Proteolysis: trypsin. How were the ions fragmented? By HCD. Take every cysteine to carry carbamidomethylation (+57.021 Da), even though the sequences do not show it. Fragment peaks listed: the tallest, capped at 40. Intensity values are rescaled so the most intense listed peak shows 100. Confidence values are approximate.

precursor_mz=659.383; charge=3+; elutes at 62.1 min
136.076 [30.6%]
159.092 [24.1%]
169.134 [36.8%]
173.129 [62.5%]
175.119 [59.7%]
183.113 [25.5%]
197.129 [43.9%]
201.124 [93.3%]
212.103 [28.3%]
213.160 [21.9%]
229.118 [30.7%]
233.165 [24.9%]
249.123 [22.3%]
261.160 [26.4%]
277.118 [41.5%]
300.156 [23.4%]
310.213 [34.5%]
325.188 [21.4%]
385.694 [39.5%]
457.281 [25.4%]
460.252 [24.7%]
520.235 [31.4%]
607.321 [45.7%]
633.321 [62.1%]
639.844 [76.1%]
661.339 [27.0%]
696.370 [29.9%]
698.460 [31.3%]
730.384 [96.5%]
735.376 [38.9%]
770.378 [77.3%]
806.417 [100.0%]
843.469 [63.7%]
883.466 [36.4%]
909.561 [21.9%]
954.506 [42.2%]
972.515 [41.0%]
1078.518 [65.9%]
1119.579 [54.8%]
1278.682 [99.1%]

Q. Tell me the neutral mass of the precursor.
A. The value is 1975.127 Da, the product of (m/z − 1.00728) and 3.

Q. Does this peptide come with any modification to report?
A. No, nothing to report.

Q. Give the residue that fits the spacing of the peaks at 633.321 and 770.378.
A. The step is 137.057; histidine (H) has residue mass 137.059 and matches it.

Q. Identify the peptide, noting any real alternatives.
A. KPVLFIPNLAIHLETDR
Estimated confidence: 0.99
Competing matches: none in contention

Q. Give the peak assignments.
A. y1 (175.119), y4 (520.235), y5 (633.321), y6 (770.378), y6++ (385.694), y7 (883.466), y8 (954.506), y11 (1278.682), y11++ (639.844), b6 (698.460), b8 (909.561), int PVL (310.213), int IPN (325.188), int PVLF (457.281)
Likely interfering peptide: EVLGEVSLASSVAQFNQAK, 3+, precursor 659.68. Ions: b2 (229.118), y4 (460.252), y5 (607.321), y6 (735.376), y7 (806.417)